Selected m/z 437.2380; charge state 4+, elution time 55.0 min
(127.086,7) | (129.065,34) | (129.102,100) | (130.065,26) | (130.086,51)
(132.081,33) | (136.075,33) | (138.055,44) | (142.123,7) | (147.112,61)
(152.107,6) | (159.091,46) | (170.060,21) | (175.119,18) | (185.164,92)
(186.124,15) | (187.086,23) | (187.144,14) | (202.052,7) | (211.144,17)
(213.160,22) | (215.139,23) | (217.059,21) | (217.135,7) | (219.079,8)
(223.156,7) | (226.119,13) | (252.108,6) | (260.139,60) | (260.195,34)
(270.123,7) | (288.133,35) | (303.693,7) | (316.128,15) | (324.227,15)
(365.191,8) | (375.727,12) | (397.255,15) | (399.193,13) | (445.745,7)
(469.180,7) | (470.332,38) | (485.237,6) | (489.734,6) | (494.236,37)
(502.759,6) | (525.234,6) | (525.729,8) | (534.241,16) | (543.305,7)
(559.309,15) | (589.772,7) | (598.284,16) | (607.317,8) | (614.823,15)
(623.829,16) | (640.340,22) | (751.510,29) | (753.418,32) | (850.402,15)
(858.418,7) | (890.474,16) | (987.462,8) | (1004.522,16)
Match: VLTWEINHLNEHIK
Probability: 99%
Modifications: none
Elemental formula: C80H124N22O22
Bonds covered: 10 of 13
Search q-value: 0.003
Protein: Small ribosomal subunit protein uS15 (rpsO, Q8DWB3)
Species: Streptococcus mutans
Peak labels:
  129.102 y1-H2O
  130.086 y1-NH3
  147.112 y1
  159.091 immonium W
  185.164 a2
  213.160 b2
  260.195 y2
  365.191 internal INH
  397.255 y3
  445.745 y7 2+
  494.236 internal EINH
  502.759 y8 2+
  559.309 y9 2+
  614.823 y10-H2O 2+
  623.829 y10 2+
  640.340 y5
  753.418 y6
  890.474 y7
  1004.522 y8

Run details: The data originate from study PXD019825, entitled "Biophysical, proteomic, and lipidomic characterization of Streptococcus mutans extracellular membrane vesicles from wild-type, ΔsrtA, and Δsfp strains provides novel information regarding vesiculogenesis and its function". This sample is of Streptococcus mutans serotype C origin. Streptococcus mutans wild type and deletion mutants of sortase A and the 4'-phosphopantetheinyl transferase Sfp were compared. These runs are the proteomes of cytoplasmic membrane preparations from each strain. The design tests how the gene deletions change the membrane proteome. Sample details: material: cytoplasmic membrane; medium: Terleckyj defined medium; genotype: srtA deletion. Proteins were cut into peptides with trypsin. Instrument used: Q Exactive HF.